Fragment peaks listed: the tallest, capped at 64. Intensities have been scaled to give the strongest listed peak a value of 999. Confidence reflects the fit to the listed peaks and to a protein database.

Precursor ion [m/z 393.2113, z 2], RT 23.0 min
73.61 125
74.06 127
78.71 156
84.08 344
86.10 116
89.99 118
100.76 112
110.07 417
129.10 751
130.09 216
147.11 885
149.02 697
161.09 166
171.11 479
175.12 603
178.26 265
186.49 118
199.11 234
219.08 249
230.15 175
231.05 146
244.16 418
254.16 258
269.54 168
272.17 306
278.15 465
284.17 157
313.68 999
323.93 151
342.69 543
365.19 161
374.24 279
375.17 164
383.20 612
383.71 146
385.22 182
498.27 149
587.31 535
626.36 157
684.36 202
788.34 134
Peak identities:
147.11 y1
284.17 y2
385.22 y3
587.31 y5
684.36 y6
342.69 y6++
199.11 b2
129.10 y1-H2O
130.09 y1-NH3
74.06 a1
171.11 a2
84.08 imm K-NH3
110.07 imm H
Possible identities:
#1 TPTTTHK, probability 98%
Mods: none
Error: +0.2 ppm
Share of listed intensity explained: 40%
Cleavages seen: 5 of 6
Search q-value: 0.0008
Residues whose order the peaks leave open: none

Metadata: The sample: organism: Saccharomyces cerevisiae. Peptides were produced with trypsin as the protease. How were the ions fragmented? By HCD.